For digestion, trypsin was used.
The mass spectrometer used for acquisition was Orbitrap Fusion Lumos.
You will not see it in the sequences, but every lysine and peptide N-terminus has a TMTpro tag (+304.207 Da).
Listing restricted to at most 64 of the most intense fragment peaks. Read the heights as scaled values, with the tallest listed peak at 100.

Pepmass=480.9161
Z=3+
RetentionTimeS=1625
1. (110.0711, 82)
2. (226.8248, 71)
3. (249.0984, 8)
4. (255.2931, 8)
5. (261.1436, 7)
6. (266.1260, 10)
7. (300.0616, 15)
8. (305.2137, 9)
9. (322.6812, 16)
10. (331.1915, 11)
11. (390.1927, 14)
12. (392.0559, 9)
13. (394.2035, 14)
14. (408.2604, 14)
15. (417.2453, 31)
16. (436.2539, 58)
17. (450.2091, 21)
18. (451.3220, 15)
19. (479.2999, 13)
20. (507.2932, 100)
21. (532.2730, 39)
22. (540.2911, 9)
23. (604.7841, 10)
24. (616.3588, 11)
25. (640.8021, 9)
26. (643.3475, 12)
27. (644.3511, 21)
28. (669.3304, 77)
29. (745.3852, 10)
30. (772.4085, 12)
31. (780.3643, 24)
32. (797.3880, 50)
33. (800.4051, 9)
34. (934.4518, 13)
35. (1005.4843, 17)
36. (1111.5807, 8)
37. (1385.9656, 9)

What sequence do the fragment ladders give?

Precursor (3+) at m/z 480.9161: neutral mass 1439.726 Da.

The y-ion series, read from the C-terminus, with a start of 19.018 (water plus a proton):
y2 261.1436: +242.1258 = a gap (could be E + L/I, in either order)
y3 417.2453: +156.1017 = R
y4 532.2730: +115.0277 = D
y5 669.3304: +137.0574 = H
y6 797.3880: +128.0576 = Q
y7 934.4518: +137.0638 = H
y8 1005.4843: +71.0325 = A
From the last y ion up to MH+: 435.25 = M with the terminal +304.21

Series: b; read from: N-terminus; start: a proton (1.007):
b1 436.2539: +435.2466 = M with the terminal +304.21
b2 507.2932: +71.0393 = A
b3 644.3511: +137.0579 = H
b4 772.4085: +128.0574 = Q

That gives MAHQHDR<242.1258>; these steps do not settle the rest.

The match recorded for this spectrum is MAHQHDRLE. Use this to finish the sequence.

- LE: calculated 242.127, observed 242.1258
Whole peptide: calculated 1439.726 Da, measured 1439.726.

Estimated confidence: confident
Identified fragments:
- 261.1436: y2
- 417.2453: y3
- 532.2730: y4
- 669.3304: y5
- 797.3880: y6
- 934.4518: y7
- 1005.4843: y8
- 436.2539: b1
- 507.2932: b2
- 644.3511: b3
- 322.6812: b3(2+)
- 772.4085: b4
- 780.3643: y6-NH3
- 390.1927: y6-H2O(2+)
- 408.2604: a1
- 479.2999: a2
- 616.3588: a3
- 266.1260: HQ internal
- 110.0711: imm(H)
- 305.2137: intact tag